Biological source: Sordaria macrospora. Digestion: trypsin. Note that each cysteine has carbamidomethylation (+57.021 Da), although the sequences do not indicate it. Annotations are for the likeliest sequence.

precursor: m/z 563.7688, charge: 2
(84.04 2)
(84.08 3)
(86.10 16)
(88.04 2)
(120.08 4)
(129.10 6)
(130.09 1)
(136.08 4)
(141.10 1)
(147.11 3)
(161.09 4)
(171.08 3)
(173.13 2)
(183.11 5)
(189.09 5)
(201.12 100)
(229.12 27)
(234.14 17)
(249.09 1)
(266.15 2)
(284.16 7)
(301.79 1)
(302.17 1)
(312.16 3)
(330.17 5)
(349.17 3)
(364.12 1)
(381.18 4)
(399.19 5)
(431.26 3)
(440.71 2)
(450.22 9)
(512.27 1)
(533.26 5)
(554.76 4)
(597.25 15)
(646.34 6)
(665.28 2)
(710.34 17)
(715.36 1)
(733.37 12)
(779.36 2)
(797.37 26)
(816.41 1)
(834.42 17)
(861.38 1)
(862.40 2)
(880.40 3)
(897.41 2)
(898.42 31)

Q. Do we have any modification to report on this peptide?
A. Yes. Mods: oxidation on M6.

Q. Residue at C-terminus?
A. Lysine (K).

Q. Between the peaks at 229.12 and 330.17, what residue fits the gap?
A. The gap comes to 101.05. The residue that fits is threonine (T), residue mass 101.05.

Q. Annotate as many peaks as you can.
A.
| m/z | ion |
|---|---|
| 147.11 | y1 |
| 234.14 | y2 |
| 349.17 | y3 |
| 450.22 | y4 |
| 597.25 | y5 |
| 710.34 | y6 |
| 797.37 | y7 |
| 399.19 | y7^2 |
| 898.42 | y8 |
| 229.12 | b2 |
| 330.17 | b3 |
| 129.10 | y1-18 |
| 130.09 | y1-17 |
| 533.26 | y5-64 |
| 646.34 | y6-64 |
| 733.37 | y7-64 |
| 779.36 | y7-18 |
| 834.42 | y8-64 |
| 880.40 | y8-18 |
| 440.71 | y8-18^2 |
| 312.16 | b3-18 |
| 512.27 | b5-18 |
| 88.04 | a1 |
| 201.12 | a2 |
| 302.17 | a3 |
| 554.76 | parent-18^2 |
| 161.09 | TS-28 internal |
| 171.08 | TS-18 internal |
| 189.09 | TS internal |
| 249.09 | M[Oxidation]T internal |
| 364.12 | M[Oxidation]TD internal |
| 84.08 | imm K-17 |
| 86.10 | imm L/I |

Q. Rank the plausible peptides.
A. DLTSLM[Oxidation]TDSK
Match probability: 99%
Other contenders: none found

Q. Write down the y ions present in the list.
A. y1, y2, y3, y4, y5, y6, y7 and y8.

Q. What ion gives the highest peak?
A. m/z 201.12 = a2; the first 2 residues (DL), charge 1+, minus CO.